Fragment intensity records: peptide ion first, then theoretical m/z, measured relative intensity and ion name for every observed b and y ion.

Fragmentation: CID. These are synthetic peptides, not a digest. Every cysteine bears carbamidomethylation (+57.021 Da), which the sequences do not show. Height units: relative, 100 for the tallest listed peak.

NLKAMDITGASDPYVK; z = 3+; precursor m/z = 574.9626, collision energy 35
205.126	2	y3++
214.137	2	b4++
228.134	11	b2+
246.181	6	y2+
311.166	7	y5++
337.171	4	b6++
356.229	7	b3+
390.200	5	y7++
393.713	8	b7++
409.245	28	y3+
418.711	18	y8++
427.266	18	b4+
444.236	82	b8++
469.235	55	y9++
472.747	56	b9++
506.297	29	y4+
508.266	77	b10++
525.777	22	y10++
551.782	53	b11++
558.307	34	b5+
583.290	54	y11++
609.295	23	b12++
621.324	28	y5+
648.811	8	y12++
657.822	9	b13++
673.334	21	b6+
684.329	9	y13++
708.356	68	y6+
739.353	46	b14++
748.377	30	y14++
779.393	30	y7+
786.418	47	b7+
788.887	100	b15++
804.919	23	y15++
836.415	47	y8+
887.466	23	b8+
937.463	8	y9+
944.487	7	b9+
1050.547	1	y10+
1165.573	1	y11+
1217.583	1	b12+

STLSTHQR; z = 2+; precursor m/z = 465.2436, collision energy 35
175.119	7	y1+
189.087	13	b2+
271.146	3	y4++
302.171	4	b3+
303.178	31	y2+
314.662	12	y5++
371.204	97	y6++
378.188	1	b7++
389.203	6	b4+
421.728	14	y7++
440.236	37	y3+
490.251	1	b5+
541.284	34	y4+
627.310	13	b6+
628.316	100	y5+
741.400	39	y6+
755.368	7	b7+
842.448	1	y7+

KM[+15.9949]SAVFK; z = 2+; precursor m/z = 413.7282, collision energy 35
147.113	22	y1+
267.141	5	b5++
276.138	26	b2+
276.163	26	y5++
294.181	34	y2+
349.681	9	y6++
363.170	3	b3+
393.250	8	y3+
434.207	5	b4+
464.287	5	y4+
533.275	47	b5+
551.319	51	y5+
680.344	55	b6+
698.354	100	y6+

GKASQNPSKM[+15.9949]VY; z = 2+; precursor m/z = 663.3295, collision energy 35
186.124	1	b2+
257.161	1	b3+
281.150	2	y2+
342.177	1	b7++
344.193	1	b4+
385.693	1	b8++
428.185	5	y3+
449.741	1	b9++
472.251	3	b5+
523.258	16	b10++
535.253	1	y9++
556.280	4	y4+
570.771	1	y10++
572.793	100	b11++
586.294	13	b6+
634.819	1	y11++
643.312	1	y5+
683.347	1	b7+
740.365	16	y6+
770.379	4	b8+
854.408	5	y7+
898.474	22	b9+
982.466	1	y8+
1045.510	2	b10+
1069.498	3	y9+
1140.535	4	y10+
1144.578	1	b11+

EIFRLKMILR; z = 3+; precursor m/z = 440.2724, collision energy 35
175.119	76	y1+
201.147	8	y3++
243.134	9	b2+
266.667	26	y4++
273.655	7	b4++
288.203	32	y2+
330.197	3	b5++
330.715	11	y5++
387.257	26	y6++
390.202	11	b3+
394.245	25	b6++
401.287	62	y3+
465.307	10	y7++
516.307	6	b8++
532.328	100	y4+
538.842	83	y8++
546.303	16	b4+
572.849	17	b9++
595.384	20	y9++
659.388	4	b5+
660.423	7	y5+
773.507	1	y6+
787.482	4	b6+
918.523	1	b7+

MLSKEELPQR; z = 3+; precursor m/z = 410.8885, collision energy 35
152.092	1	y2++
175.119	3	y1+
200.619	19	y3++
245.132	15	b2+
257.161	2	y4++
295.154	1	b5++
303.178	4	y2+
332.164	1	b3+
359.676	3	b6++
386.203	2	y6++
400.230	74	y3+
416.218	1	b7++
450.251	3	y7++
460.259	1	b4+
464.744	1	b8++
493.767	91	y8++
513.314	2	y4+
528.773	1	b9++
550.309	100	y9++
589.301	1	b5+
642.357	1	y5+
718.344	7	b6+
771.400	2	y6+
831.428	5	b7+
899.495	1	y7+
928.481	1	b8+

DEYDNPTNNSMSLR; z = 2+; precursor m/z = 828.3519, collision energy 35
245.077	4	b2+
288.203	3	y2+
375.235	18	y3+
408.140	6	b3+
411.200	1	y7++
506.276	9	y4+
510.251	4	y9++
523.167	9	b4+
567.272	5	y10++
593.308	18	y5+
624.786	2	y11++
637.210	31	b5+
706.317	40	y12++
707.350	29	y6+
734.263	3	b6+
770.838	3	y13++
821.393	11	y7+
835.310	1	b7+
922.441	8	y8+
949.353	9	b8+
1019.494	100	y9+
1063.396	9	b9+
1133.537	27	y10+
1150.428	4	b10+
1248.564	12	y11+
1281.469	8	b11+
1368.501	2	b12+
1411.627	1	y12+
1481.585	7	b13+

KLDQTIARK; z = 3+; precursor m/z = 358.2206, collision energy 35
147.113	9	y1+
179.110	1	b3++
187.629	4	y3++
242.186	6	b2+
243.140	3	b4++
244.171	10	y4++
293.663	10	b5++
294.695	3	y5++
350.205	62	b6++
358.724	1	y6++
374.251	68	y3+
385.724	5	b7++
416.238	22	y7++
463.775	10	b8++
472.780	100	y8++
485.272	5	b4+
487.335	21	y4+
586.320	12	b5+
588.383	3	y5+
699.404	1	b6+

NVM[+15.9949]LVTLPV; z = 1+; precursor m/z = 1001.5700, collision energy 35
328.223	1	y3+
361.154	1	b3+
429.271	1	y4+
474.238	2	b4+
528.339	1	y5+
573.307	7	b5+
641.423	1	y6+
674.354	6	b6+
787.438	100	b7+
788.459	1	y7+
884.491	4	b8+
887.527	1	y8+

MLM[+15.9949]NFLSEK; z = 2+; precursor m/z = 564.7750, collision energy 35
245.132	15	b2+
276.155	6	y2+
312.174	2	y5++
363.187	41	y3+
369.195	1	y6++
392.167	8	b3+
442.713	21	y7++
476.271	17	y4+
499.255	45	y8++
506.210	8	b4+
623.340	8	y5+
653.279	11	b5+
737.383	39	y6+
766.363	15	b6+
853.395	5	b7+
884.418	100	y7+
982.437	8	b8+
997.502	17	y8+

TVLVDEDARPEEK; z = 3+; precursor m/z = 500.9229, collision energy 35
147.113	1	y1+
201.123	6	b2+
203.103	1	y3++
276.155	1	y2+
314.207	1	b3+
365.198	3	y6++
405.198	1	y3+
413.276	1	b4+
422.712	1	y7++
487.233	1	y8++
528.303	1	b5+
544.746	3	y9++
594.281	6	y10++
613.307	1	b11++
650.823	100	y11++
657.345	1	b6+
658.352	1	y5+
677.828	1	b12++
700.357	1	y12++
729.389	1	y6+
772.372	1	b7+
843.409	1	b8+
844.416	1	y7+
973.458	1	y8+
999.511	1	b9+
1088.485	1	y9+

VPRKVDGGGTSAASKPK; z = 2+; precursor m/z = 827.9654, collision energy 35
244.166	7	y2+
405.235	2	b8++
459.293	3	y4+
484.270	5	b10++
530.330	3	y5+
580.393	11	b5+
598.823	11	b13++
642.339	21	b14++
688.399	5	y7+
695.420	100	b6+
706.386	83	b15++
754.913	18	b16++
778.431	12	y16++
789.446	6	y8+
809.463	5	b8+
846.468	2	y9+
960.511	73	y11+
967.532	2	b10+
1125.601	12	b12+
1196.638	10	b13+
1283.670	4	b14+
1302.701	5	y14+
1411.765	21	b15+